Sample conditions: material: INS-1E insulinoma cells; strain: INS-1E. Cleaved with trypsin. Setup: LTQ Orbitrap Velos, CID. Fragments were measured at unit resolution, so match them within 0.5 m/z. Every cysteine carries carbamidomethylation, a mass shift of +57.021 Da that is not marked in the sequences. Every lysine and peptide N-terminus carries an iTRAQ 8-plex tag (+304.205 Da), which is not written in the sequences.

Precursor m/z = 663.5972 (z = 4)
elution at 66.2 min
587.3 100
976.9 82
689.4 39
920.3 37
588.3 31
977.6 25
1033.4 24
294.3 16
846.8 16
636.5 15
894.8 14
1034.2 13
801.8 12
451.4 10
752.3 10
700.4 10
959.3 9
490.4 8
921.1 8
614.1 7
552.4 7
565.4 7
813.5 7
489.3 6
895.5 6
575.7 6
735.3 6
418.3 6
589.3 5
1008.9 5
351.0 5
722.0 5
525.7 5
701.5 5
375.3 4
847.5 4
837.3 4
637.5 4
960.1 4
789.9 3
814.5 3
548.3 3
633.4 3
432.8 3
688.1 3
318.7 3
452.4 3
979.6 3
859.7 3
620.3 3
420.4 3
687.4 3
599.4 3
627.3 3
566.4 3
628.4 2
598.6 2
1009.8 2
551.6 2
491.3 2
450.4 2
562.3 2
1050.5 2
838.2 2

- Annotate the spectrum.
  y3 = 375.3 | y4 = 490.4 | y5 = 587.3 | y5++ = 294.3 | y6 = 700.4 | y7 = 813.5 | y12++ = 752.3 | y13++ = 801.8 | y15++ = 894.8 | y16++ = 959.3 | b1 = 418.3 | b2 = 489.3 | b3 = 636.5 | b6 = 979.6 | b7 = 1050.5 | b12++ = 846.8 | b13++ = 920.3 | b14++ = 976.9 | b15++ = 1033.4 | y4 iso1 = 491.3 | y5 iso1 = 588.3 | b3 iso1 = 637.5 | y6 iso1 = 701.5 | y7 iso1 = 814.5

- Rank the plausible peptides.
  LAM[Oxidation]VEDAVEYHLFLIPDEAR, 0.99

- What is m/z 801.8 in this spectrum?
  The peak at m/z 801.8 is assigned to y13++, which represents the last 13 residues (VEYHLFLIPDEAR), charge 2+.

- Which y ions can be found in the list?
  y3, y4, y5, y6, y7, y12, y13, y15 and y16.